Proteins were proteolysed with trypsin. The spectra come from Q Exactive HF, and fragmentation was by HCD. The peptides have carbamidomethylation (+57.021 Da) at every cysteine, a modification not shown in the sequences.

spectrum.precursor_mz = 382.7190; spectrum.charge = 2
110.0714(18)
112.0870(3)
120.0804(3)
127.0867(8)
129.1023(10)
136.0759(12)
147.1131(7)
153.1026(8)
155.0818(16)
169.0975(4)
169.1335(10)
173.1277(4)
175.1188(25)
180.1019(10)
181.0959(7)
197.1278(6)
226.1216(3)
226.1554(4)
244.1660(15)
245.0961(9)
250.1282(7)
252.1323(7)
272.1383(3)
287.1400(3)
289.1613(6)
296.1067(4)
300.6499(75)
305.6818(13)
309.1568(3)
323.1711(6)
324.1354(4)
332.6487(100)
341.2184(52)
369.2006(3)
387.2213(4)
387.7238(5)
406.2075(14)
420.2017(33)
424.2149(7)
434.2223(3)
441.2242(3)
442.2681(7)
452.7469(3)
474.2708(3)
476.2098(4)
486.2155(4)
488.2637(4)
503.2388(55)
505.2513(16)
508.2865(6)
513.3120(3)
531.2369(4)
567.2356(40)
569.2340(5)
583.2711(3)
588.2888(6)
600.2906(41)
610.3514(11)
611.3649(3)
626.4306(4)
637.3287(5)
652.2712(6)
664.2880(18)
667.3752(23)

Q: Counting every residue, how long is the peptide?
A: It contains 8 residues.

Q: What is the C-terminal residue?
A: It is lysine (K).

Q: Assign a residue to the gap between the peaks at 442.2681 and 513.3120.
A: Spacing 71.0439 -> alanine (A), residue mass 71.0371.

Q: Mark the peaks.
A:
a2: 127.0867
y1-H2O: 129.1023
y1: 147.1131
b2: 155.0818
y2-H2O: 226.1554
y2: 244.1660
b3: 252.1323
y6^2: 305.6818
b4: 323.1711
y3: 341.2184
b5-H2O: 406.2075
b5: 424.2149
y4: 442.2681
y5: 513.3120
y6: 610.3514
y7: 667.3752

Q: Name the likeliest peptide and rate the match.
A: PGPATPPK
Estimated confidence: 0.99
Could also be: none found

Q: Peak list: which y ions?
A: y1, y2, y3, y4, y5, y6 and y7.

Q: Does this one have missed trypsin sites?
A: Zero.